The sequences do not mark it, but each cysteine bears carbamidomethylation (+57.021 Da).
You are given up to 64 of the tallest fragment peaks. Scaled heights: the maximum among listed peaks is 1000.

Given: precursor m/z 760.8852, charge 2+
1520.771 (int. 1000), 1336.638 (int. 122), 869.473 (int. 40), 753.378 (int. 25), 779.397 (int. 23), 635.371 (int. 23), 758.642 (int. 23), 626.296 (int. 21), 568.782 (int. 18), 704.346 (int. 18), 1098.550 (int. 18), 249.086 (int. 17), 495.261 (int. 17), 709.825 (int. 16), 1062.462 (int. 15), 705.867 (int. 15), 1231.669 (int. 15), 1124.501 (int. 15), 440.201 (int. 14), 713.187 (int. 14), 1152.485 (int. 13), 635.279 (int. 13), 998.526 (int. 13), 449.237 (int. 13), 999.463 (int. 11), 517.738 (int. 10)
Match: IASNHEYALVEFK
Confidence in the match: 99%
PTMs: none
Molecular formula: C70H105N17O21
Intensity explained: 81%
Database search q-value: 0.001
From protein: Splicing factor U2AF subunit (PDIGIT_LOCUS5156, A0A9W4XTD2)
Measured neutral mass: 1519.756 Da
Termini: one end was not made by the enzyme
Fragment annotation:
1520.771 (int. 1000) <p>, 1336.638 (int. 122) <y11>, 869.473 (int. 40) <y7>, 753.378 (int. 25) <?>, 779.397 (int. 23) <?>, 635.371 (int. 23) <y5>, 758.642 (int. 23) <?>, 626.296 (int. 21) <?>, 568.782 (int. 18) <?>, 704.346 (int. 18) <y12^2>, 1098.550 (int. 18) <b10>, 249.086 (int. 17) <?>, 495.261 (int. 17) <?>, 709.825 (int. 16) <?>, 1062.462 (int. 15) <?>, 705.867 (int. 15) <?>, 1231.669 (int. 15) <?>, 1124.501 (int. 15) <?>, 440.201 (int. 14) <?>, 713.187 (int. 14) <?>, 1152.485 (int. 13) <?>, 635.279 (int. 13) <b6-17>, 998.526 (int. 13) <y8>, 449.237 (int. 13) <?>, 999.463 (int. 11) <?>, 517.738 (int. 10) <?>

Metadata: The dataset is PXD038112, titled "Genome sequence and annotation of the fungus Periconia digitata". Organism of origin: Periconia digitata. Recorded for this sample: strain: Y3 (CNCM I-4278); material: mycelium. The digestion used trypsin. Acquisition was done on timsTOF Pro.